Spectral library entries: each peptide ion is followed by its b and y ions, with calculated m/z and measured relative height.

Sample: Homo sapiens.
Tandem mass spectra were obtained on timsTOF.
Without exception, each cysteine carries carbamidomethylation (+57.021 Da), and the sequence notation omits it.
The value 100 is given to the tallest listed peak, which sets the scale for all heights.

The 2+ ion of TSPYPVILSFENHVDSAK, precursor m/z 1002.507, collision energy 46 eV
420.209	68	y4
449.203	100	b4
519.277	54	y5
645.324	62	b6
656.336	34	y6
758.408	69	b7
871.492	97	b8
1046.490	46	y9
1133.522	25	y10
1246.606	37	y11
1359.690	44	y12
1555.812	46	y14

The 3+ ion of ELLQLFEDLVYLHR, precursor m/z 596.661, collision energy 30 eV
243.134	44	b2
588.325	31	y4
597.361	65	b5
652.854	64	y10++
687.394	64	y5
716.883	68	y11++
800.478	100	y6

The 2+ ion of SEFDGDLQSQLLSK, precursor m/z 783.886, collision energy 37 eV
217.082	58	b2
234.145	32	y2
347.229	62	y3
460.313	51	y4
479.177	68	b4
536.199	100	b5
588.372	45	y5
651.226	65	b6
675.404	37	y6
764.310	30	b7
803.462	23	y7
892.368	22	b8
916.546	27	y8
1031.573	49	y9
1088.595	47	y10
1203.622	28	y11
1350.690	23	y12